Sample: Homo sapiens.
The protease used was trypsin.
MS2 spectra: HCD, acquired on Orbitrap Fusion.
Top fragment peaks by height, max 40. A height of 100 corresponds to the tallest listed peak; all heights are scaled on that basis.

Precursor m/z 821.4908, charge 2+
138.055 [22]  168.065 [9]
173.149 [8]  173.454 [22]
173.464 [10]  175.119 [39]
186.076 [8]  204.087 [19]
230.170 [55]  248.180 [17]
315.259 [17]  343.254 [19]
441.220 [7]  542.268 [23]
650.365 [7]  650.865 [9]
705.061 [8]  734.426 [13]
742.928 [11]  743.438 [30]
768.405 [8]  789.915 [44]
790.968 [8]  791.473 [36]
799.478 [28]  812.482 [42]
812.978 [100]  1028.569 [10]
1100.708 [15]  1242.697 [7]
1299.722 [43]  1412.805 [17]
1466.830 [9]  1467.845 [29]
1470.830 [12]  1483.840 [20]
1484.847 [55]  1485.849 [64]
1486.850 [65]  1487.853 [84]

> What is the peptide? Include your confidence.
(tmt)-IGTLK(tmt)ETHER (confident)

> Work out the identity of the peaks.
175.119 (y1) | 230.170 (tag ion) | 315.259 (a1) | 343.254 (b1) | 441.220 (y3) | 542.268 (y4) | 650.365 (y9++) | 650.865 (y9++ isotope) | 734.426 (b9++) | 812.482 (prec-H2O++) | 812.978 (prec-NH3++) | 1028.569 (y6) | 1100.708 (b6) | 1242.697 (y8) | 1299.722 (y9) | 1467.845 (b9)

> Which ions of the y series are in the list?
y1, y3, y4, y6, y8 and y9.

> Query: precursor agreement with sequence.
The mass error is +3.3 ppm, as the calculated m/z is 821.4881.